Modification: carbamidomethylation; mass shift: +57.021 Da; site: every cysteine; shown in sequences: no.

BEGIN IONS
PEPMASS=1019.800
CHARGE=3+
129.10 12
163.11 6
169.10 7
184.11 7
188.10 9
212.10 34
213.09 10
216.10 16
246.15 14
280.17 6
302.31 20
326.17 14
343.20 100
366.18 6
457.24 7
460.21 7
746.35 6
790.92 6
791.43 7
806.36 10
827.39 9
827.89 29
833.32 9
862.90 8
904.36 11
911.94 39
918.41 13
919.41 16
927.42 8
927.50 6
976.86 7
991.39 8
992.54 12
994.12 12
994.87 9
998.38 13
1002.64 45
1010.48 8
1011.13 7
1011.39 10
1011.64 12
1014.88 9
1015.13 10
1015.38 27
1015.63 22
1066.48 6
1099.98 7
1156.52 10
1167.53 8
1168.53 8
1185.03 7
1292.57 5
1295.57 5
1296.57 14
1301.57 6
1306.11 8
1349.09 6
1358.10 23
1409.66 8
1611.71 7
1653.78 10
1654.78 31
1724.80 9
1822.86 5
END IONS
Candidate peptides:
  KSEDEEDASKDTYIIECQGIGMTNPNL 99%
Modifications: only the fixed ones | Formula: C126H201N33O51S2 | Calculated mass: 3056.3591 Da | Bonds covered: 13 of 26 | Measured neutral mass: 3056.378 Da | Order not shown by the fragments: K1-D4, E5-D7, K10-I14, C17-G19, M22-T23, N26-L27
Interpreted peaks: 343.20 y3, 1358.10 b24^2+, 246.15 y2, 326.17 y3-NH3, 918.41 b16-H2O^2+, 904.36 b8, 806.36 b14^2+, 1156.52 b20^2+, 833.32 b7, 1724.80 b15, 862.90 b15^2+, 991.39 b9, 927.42 b16^2+, 1611.71 b14, 1185.03 b21^2+, 460.21 b4, 457.24 y4, 1099.98 b19^2+, 746.35 y7, 1349.09 b24-H2O^2+, 1292.57 b23-NH3^2+

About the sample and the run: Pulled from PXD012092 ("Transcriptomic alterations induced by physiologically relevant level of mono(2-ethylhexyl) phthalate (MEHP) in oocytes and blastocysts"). The biological source of the sample is Bos taurus. Sample conditions: material: in vitro matured oocytes (pool of 200). Proteins were digested with trypsin. Instrument for these spectra: Q Exactive.